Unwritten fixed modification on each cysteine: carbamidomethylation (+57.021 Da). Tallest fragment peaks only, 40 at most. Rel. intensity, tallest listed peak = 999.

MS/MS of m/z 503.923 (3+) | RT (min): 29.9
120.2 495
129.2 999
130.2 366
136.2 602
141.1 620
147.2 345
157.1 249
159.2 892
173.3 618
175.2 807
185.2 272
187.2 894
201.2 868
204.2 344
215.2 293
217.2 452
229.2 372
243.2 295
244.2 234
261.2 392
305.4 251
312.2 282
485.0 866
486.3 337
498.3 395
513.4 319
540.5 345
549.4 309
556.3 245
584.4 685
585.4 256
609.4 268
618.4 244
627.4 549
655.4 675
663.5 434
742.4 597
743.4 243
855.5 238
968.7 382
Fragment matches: 159.2 is Imm-W, 175.2 is y1, 584.4 is b5, 655.4 is b6, 742.4 is y5, 627.4 is y4, 498.3 is y3, 513.4 is b4, 312.2 is y2, 609.4 is y4-18, 585.4 is b5 13C, 556.3 is a5, 743.4 is y5 13C, 855.5 is y6
Best match: DRIQAALDEWHR
How sure: 0.99
Modified residues: none
Calculated mass: 1508.7484 Da
Explained intensity: 35%
Bonds covered: 8 of 11
Protein: Malate synthase G (glcB, P37330)
Species: Escherichia coli
Observed mass: 1508.747 Da
Order not shown by the fragments: D1-Q4

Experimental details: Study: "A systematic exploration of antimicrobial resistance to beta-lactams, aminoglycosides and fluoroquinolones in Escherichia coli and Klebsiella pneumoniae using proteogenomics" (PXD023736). Sample source (organism): Escherichia coli. Experimental condition: material: cell pellet; medium: Mueller-Hinton II broth; time: overnight culture. The peptides come from proteins digested with trypsin. Peptides were fragmented with HCD and the spectra were recorded on Orbitrap Fusion Lumos. Low-resolution MS/MS; allow 0.5 m/z on fragment masses.